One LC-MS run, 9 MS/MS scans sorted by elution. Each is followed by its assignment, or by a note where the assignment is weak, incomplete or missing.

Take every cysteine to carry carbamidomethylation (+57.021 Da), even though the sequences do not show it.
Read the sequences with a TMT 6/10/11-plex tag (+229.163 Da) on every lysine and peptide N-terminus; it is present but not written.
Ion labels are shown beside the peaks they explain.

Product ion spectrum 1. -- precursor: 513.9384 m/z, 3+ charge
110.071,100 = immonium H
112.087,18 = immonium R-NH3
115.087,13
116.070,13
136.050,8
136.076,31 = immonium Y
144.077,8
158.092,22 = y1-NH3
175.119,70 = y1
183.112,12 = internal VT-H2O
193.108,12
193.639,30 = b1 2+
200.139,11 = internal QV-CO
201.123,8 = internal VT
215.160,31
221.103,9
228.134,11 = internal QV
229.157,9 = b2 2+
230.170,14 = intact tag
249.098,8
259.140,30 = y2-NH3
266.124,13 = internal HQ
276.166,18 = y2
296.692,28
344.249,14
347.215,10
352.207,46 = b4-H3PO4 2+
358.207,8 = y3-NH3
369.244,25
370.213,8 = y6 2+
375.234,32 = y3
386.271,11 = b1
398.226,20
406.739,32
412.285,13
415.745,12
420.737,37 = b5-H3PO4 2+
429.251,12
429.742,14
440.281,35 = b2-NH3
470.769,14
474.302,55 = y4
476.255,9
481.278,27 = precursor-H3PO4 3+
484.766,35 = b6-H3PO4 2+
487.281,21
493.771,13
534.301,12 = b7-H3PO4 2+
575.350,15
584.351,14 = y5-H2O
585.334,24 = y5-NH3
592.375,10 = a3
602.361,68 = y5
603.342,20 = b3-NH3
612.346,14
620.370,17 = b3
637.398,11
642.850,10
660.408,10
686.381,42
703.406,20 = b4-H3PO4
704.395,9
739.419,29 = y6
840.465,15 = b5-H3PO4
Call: RAYT[+79.9663]HQVVTR
Estimated confidence: 0.99
Next best: nothing close
Modifications: phosphorylation on T4
Mass error: +0.8 ppm
Protein's organism: Homo sapiens

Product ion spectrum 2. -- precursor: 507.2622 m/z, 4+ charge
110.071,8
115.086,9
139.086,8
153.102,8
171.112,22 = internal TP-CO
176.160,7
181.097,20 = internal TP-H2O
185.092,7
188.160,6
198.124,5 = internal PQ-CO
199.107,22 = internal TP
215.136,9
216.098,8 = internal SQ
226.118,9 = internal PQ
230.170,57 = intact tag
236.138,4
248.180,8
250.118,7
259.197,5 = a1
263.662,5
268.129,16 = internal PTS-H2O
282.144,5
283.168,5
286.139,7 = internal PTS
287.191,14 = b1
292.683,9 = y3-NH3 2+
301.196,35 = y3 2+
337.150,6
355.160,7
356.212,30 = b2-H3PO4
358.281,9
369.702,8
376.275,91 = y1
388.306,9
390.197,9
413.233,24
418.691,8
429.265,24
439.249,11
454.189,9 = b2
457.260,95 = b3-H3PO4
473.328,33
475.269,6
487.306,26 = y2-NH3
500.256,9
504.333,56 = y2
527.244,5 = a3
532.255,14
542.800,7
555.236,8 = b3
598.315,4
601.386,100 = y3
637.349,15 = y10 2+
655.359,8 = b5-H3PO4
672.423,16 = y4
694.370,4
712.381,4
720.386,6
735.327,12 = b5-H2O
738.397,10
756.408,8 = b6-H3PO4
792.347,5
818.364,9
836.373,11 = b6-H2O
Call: GS[+79.9663]TPTTPTSSQAPQK
Estimated confidence: 0.85
Next best: GST[+79.9663]PTTPTSSQAPQK (confidence 0.10)
Modifications: phosphorylation on S2
Mass error: +0.6 ppm
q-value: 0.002
Protein's organism: Homo sapiens

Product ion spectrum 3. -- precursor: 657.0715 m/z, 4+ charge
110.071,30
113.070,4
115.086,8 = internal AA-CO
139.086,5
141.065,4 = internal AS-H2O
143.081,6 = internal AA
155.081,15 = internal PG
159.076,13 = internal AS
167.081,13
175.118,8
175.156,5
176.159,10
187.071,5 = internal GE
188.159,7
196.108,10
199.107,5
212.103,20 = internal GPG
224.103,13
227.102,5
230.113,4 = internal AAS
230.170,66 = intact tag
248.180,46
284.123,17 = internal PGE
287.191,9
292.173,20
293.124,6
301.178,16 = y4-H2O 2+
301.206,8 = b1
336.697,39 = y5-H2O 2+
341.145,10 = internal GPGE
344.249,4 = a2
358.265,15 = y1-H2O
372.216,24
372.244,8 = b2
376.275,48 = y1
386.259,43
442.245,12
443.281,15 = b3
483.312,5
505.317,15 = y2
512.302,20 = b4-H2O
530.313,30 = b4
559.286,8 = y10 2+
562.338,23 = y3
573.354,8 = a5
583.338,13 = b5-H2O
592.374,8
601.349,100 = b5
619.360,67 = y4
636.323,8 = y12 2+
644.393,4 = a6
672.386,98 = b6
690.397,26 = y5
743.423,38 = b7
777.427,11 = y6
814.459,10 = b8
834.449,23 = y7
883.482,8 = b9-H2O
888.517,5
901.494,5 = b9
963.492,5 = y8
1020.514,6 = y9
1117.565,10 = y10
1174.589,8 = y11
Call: AAASAAAASAASGS[+79.9663]PGPGEGSAGGEK
Estimated confidence: 0.40
Next best: AAASAAAAS[+79.9663]AASGSPGPGEGSAGGEK (confidence 0.35); AAASAAAASAAS[+79.9663]GSPGPGEGSAGGEK (confidence 0.20)
Protein's organism: Homo sapiens

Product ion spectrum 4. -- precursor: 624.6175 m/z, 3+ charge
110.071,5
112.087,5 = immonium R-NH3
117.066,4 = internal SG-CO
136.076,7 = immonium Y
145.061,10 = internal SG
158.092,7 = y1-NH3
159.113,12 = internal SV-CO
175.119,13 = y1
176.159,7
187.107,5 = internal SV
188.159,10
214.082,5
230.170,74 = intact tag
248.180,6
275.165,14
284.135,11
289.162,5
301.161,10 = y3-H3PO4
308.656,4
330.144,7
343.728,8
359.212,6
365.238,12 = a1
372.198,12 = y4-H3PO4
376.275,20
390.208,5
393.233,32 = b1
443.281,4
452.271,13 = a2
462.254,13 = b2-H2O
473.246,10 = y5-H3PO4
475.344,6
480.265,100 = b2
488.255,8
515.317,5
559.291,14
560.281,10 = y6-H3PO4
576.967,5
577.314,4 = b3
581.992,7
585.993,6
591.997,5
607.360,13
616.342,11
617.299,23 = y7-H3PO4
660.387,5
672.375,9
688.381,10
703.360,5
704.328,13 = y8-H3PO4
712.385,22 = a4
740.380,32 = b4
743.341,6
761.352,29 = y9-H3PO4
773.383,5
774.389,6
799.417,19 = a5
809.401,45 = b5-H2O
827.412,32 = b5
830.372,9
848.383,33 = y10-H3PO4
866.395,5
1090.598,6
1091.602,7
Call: YSPYSVSGSGSTAGS[+79.9663]R
Estimated confidence: 0.75
Next best: YSPYSVSGSGST[+79.9663]AGSR (confidence 0.20)
Protein's organism: Homo sapiens

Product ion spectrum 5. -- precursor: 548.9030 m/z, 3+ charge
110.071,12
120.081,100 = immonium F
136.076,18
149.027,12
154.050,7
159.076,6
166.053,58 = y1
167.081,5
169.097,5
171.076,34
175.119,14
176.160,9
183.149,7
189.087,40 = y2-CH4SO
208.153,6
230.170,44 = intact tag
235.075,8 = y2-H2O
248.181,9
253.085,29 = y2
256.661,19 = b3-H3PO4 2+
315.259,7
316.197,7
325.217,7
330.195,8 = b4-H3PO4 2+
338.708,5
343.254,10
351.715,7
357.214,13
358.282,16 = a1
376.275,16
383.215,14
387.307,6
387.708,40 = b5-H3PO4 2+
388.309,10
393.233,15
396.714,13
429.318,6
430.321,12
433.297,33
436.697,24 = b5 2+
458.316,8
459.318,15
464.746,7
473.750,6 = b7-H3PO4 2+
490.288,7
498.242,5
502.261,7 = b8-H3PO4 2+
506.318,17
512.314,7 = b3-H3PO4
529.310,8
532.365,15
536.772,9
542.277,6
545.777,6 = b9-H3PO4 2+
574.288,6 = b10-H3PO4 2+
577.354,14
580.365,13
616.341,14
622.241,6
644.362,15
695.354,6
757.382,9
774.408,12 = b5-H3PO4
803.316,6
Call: RGS[+79.9663]FDATGSGFSM[+15.9949]
Estimated confidence: 0.99
Next best: nothing close
Modifications: phosphorylation on S3 and oxidation on M13
Mass error: +1.1 ppm
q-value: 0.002
Protein's organism: Homo sapiens

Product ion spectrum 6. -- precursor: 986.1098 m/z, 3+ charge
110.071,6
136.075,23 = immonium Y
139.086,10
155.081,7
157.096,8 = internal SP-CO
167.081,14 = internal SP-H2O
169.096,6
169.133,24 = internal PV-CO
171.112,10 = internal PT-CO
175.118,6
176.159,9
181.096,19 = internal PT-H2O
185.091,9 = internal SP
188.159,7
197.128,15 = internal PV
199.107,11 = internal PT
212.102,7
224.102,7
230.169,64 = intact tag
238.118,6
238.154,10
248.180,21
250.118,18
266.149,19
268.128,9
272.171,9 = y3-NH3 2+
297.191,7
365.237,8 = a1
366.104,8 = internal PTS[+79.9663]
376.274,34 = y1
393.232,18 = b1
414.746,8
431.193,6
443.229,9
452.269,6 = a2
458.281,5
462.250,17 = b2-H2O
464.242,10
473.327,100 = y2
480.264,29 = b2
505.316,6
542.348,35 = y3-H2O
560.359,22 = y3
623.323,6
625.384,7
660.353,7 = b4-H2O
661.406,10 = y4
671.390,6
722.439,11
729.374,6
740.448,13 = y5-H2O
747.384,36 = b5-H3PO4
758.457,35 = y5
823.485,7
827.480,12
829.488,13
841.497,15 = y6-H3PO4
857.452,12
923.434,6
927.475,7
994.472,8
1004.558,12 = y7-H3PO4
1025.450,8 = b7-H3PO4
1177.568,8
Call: YSPTS[+79.9663]PT[+79.9663]YSPTSPVYT[+79.9663]PTSPK
Estimated confidence: 0.55
Next best: YSPTS[+79.9663]PTY[+79.9663]SPTSPVYT[+79.9663]PTSPK (confidence 0.40)
Protein's organism: Homo sapiens

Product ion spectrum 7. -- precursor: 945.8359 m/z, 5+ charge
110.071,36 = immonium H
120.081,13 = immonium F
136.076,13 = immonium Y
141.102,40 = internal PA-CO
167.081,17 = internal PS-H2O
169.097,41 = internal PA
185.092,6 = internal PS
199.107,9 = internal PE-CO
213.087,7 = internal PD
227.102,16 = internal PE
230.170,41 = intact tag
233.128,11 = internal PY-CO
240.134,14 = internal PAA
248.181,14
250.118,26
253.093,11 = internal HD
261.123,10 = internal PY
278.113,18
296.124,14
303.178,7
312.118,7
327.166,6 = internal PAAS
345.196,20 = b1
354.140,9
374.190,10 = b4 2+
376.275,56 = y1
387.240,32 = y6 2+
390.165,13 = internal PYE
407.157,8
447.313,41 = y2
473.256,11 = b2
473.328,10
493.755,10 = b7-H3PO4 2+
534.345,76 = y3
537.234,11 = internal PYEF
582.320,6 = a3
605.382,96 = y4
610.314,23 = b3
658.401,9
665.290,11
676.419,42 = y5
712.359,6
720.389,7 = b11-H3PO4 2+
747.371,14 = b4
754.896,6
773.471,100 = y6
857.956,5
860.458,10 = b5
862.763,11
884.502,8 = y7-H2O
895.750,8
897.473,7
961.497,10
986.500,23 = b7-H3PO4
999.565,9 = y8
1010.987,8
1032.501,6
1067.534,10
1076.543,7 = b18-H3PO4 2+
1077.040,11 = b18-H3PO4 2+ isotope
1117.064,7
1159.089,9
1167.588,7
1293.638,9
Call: DQHHLGS[+79.9663]PSRLSVGEQPDVT[+79.9663]HDPYEFLQS[+79.9663]PEPAASAK
Estimated confidence: 0.30
Next best: DQHHLGS[+79.9663]PSRLSVGEQPDVTHDPY[+79.9663]EFLQS[+79.9663]PEPAASAK (confidence 0.25); DQHHLGS[+79.9663]PSRLS[+79.9663]VGEQPDVTHDPYEFLQS[+79.9663]PEPAASAK (confidence 0.10); DQHHLGS[+79.9663]PSRLSVGEQPDVT[+79.9663]HDPY[+79.9663]EFLQSPEPAASAK (confidence 0.05); none of these (confidence 0.30)

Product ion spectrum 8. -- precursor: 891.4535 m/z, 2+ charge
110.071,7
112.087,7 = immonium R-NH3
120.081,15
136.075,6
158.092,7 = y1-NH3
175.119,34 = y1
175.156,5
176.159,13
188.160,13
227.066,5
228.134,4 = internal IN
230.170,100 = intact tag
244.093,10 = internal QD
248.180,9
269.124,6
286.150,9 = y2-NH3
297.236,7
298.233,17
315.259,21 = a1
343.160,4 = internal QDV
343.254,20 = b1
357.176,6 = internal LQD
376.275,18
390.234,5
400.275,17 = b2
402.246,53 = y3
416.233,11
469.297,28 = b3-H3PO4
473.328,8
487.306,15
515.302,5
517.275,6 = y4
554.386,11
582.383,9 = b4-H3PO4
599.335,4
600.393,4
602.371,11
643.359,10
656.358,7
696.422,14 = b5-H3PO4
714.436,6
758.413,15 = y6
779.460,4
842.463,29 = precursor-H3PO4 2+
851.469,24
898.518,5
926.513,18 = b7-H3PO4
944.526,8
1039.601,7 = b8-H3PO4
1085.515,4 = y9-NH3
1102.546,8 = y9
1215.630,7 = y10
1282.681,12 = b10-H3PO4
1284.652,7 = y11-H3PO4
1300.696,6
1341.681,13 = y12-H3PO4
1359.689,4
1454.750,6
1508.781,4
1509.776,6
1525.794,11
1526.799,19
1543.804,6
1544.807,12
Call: LGS[+79.9663]INTELQDVQR
Estimated confidence: 0.98
Next best: nothing close
Modifications: phosphorylation on S3
Mass error: +0.1 ppm
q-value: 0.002
Protein's organism: Homo sapiens

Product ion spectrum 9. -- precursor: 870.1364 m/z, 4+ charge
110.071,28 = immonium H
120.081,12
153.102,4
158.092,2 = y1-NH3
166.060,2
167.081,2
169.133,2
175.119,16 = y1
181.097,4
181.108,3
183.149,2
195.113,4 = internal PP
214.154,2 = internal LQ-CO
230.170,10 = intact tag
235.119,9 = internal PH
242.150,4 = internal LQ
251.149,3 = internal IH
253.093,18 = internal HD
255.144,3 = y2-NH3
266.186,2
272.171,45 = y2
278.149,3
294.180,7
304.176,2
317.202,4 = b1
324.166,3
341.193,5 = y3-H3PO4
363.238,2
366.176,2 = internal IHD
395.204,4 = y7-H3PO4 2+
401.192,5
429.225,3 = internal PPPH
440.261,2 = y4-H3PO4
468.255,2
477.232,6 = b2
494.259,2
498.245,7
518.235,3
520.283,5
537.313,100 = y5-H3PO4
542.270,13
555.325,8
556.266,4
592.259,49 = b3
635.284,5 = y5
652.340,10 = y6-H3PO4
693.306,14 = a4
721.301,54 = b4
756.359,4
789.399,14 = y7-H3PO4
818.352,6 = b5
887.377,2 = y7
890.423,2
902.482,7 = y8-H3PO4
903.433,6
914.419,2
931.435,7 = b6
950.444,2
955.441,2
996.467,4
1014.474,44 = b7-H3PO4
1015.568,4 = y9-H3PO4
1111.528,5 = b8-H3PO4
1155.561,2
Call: SCDEPLT[+79.9663]PPPHS[+79.9663]PTSMLQLIHDPVS[+79.9663]PR
Estimated confidence: 0.70
Next best: SCDEPLT[+79.9663]PPPHSPTS[+79.9663]MLQLIHDPVS[+79.9663]PR (confidence 0.15); SCDEPLT[+79.9663]PPPHSPT[+79.9663]SMLQLIHDPVS[+79.9663]PR (confidence 0.05)
Protein's organism: Homo sapiens

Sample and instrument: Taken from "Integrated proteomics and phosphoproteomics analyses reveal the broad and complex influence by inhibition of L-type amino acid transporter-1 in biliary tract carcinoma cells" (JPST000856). The biological material was derived from Homo sapiens. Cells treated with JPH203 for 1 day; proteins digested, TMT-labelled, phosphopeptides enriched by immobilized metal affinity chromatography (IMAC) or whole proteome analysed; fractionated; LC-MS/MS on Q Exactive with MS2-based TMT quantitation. Sample details: strain: KKU-213; material: biliary tract cancer cells; extract: IMAC phosphopeptide enrichment. Peptides were produced with trypsin as the protease. Spectra from Q Exactive.